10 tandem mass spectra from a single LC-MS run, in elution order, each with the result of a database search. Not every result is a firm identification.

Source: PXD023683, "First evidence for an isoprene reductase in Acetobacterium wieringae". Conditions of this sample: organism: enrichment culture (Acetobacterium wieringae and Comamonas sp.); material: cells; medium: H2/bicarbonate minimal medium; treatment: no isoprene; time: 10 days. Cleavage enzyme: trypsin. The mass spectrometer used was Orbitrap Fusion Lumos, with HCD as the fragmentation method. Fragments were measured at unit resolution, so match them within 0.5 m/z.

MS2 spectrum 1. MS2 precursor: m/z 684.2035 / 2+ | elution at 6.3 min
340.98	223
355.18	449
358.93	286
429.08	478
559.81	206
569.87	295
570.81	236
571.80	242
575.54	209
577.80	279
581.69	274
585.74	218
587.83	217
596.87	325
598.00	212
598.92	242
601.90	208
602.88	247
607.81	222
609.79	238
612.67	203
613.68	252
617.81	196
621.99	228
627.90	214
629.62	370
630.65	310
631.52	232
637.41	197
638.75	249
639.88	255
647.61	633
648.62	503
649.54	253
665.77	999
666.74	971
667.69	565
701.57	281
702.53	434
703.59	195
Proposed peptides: unassigned

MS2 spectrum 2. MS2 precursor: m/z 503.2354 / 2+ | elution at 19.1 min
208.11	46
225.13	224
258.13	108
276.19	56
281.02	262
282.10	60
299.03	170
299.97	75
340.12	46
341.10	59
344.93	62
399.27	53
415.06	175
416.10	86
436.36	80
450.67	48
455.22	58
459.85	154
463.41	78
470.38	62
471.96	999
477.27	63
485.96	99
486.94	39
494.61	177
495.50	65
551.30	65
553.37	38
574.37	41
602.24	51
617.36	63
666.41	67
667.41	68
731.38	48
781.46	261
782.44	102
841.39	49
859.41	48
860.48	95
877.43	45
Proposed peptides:
#1 SHDDFKEK (prob. 98%)
Formula: C43H64N12O16
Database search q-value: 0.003
Marked peaks: 225.13 is b2, 258.13 is y2-H2O, 276.19 is y2, 340.12 is b3, 455.22 is b4, 459.85 is y7 2+, 494.61 is parent-H2O 2+, 551.30 is y4, 602.24 is b5, 666.41 is y5, 781.46 is y6, 782.44 is y6 isotope, 841.39 is b7-H2O, 859.41 is b7

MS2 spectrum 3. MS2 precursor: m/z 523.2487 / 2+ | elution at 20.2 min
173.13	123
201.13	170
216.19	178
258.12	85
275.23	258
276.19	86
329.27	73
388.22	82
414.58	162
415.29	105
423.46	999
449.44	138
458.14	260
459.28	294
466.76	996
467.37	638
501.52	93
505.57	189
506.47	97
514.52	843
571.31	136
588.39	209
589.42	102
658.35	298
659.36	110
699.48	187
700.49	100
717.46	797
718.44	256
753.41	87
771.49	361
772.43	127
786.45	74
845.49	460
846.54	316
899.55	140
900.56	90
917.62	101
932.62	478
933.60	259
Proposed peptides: unknown

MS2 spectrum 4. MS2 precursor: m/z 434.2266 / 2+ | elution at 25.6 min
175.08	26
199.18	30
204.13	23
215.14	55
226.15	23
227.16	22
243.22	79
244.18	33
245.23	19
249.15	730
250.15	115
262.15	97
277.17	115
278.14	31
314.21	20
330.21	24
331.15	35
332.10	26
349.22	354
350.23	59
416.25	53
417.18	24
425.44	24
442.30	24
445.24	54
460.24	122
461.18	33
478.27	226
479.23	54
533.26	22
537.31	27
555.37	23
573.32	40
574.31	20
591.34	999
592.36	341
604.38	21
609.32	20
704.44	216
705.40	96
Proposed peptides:
#1 YIIESDK (prob. 95%)
Formula: C39H62N8O14
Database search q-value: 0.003
Marked peaks: 249.15 is a2, 262.15 is y2, 277.17 is b2, 331.15 is y3-H2O, 349.22 is y3, 350.23 is y3 isotope, 460.24 is y4-H2O, 478.27 is y4, 479.23 is y4 isotope, 573.32 is y5-H2O, 591.34 is y5, 592.36 is y5 isotope, 704.44 is y6, 705.40 is y6 isotope

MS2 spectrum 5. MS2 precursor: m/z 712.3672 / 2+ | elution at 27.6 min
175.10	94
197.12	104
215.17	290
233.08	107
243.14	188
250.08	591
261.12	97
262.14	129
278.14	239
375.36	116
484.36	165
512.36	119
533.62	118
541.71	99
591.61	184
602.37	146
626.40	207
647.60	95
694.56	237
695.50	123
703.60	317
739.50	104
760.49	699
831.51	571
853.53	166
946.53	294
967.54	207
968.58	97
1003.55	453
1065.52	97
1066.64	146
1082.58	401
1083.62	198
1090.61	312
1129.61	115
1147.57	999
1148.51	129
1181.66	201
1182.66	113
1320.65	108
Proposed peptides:
#1 ELVDNNLNHISR (prob. 99%)
Formula: C59H98N20O21
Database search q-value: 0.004
Marked peaks: 175.10 is y1, 215.17 is a2, 243.14 is b2, 262.14 is y2, 375.36 is y3, 484.36 is y8 2+, 512.36 is y4, 591.61 is y10 2+, 626.40 is y5, 703.60 is parent-H2O 2+, 739.50 is y6, 853.53 is y7, 967.54 is y8, 968.58 is y8 isotope, 1065.52 is y9-NH3, 1082.58 is y9, 1083.62 is y9 isotope, 1181.66 is y10, 1182.66 is y10 isotope

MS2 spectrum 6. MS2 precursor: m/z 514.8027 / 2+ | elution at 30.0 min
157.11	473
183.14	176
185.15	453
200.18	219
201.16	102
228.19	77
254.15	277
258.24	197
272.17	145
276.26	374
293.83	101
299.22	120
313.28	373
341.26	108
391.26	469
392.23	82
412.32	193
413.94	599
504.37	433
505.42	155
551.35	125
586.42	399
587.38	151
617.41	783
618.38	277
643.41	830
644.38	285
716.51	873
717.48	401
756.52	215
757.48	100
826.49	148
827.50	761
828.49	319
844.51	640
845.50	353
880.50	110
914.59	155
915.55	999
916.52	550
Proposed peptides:
#1 IAQVLIDEK (prob. 99%)
Formula: C46H81N11O15
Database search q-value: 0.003
Marked peaks: 157.11 is a2, 185.15 is b2, 258.24 is y2-H2O, 276.26 is y2, 313.28 is b3, 391.26 is y3, 392.23 is y3 isotope, 412.32 is b4, 504.37 is y4, 505.42 is y4 isotope, 617.41 is y5, 618.38 is y5 isotope, 716.51 is y6, 717.48 is y6 isotope, 826.49 is y7-H2O, 844.51 is y7, 845.50 is y7 isotope, 915.55 is y8, 916.52 is y8 isotope

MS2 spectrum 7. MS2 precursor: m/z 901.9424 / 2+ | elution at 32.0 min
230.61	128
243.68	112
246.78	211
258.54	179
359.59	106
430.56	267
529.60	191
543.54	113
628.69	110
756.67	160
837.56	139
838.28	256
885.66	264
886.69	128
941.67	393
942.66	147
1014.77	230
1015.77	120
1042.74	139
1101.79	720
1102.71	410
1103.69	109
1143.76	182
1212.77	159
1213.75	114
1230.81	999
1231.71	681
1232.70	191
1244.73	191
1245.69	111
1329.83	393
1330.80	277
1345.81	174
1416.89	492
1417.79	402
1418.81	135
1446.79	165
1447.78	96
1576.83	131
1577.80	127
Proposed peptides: no peptide assigned

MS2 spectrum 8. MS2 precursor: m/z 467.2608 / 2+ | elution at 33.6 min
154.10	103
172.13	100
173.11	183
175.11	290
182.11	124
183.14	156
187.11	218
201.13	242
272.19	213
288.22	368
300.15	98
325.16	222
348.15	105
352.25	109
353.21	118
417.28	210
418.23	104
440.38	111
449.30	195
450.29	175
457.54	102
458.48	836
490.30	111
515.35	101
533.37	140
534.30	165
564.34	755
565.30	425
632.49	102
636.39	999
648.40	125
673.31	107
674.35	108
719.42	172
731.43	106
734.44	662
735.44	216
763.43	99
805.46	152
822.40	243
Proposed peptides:
#1 QAGIFEIR (prob. 98%)
Formula: C42H68N12O12
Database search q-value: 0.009
Marked peaks: 172.13 is a2, 175.11 is y1, 182.11 is b2-H2O, 183.14 is b2-NH3, 288.22 is y2, 352.25 is b4-H2O, 353.21 is b4-NH3, 417.28 is y3, 458.48 is parent-H2O 2+, 564.34 is y4, 731.43 is a7, 734.44 is y6, 735.44 is y6 isotope, 805.46 is y7

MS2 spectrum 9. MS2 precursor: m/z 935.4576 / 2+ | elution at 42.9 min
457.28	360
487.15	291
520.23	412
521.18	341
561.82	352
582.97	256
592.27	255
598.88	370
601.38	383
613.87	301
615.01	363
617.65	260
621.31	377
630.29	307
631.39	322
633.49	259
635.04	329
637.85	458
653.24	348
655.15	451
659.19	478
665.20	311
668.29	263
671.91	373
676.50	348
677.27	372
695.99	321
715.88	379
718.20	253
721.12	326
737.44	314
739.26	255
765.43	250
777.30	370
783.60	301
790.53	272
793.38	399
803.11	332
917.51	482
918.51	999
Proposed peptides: no reliable match

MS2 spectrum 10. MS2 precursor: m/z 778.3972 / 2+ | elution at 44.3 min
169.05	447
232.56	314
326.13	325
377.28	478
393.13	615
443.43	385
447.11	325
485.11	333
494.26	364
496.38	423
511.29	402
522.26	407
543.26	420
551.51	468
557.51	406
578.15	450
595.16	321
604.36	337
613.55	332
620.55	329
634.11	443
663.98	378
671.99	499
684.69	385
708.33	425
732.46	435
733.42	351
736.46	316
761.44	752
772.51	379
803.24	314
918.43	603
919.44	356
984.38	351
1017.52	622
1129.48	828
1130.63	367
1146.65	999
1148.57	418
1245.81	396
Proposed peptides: no confident match